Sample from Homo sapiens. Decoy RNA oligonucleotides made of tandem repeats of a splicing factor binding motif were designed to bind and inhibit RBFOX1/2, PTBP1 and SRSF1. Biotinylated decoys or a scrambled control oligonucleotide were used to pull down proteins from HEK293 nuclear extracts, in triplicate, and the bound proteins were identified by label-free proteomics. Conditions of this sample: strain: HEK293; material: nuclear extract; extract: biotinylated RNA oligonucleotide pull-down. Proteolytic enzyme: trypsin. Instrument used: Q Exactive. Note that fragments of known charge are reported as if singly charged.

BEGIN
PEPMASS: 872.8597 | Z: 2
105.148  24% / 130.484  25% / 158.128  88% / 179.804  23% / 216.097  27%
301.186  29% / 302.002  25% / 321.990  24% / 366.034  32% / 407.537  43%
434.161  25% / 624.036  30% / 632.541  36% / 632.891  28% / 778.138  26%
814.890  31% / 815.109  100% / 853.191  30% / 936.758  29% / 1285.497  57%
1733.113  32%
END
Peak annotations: 1285.50 = y10 | 216.10 = b3
Proposed sequence: SGAIMC(cam)ENC(cam)MTTNQK
Confidence in the match: 60%
Alternative assignments: other - 40%
Neutral mass: 1743.705 Da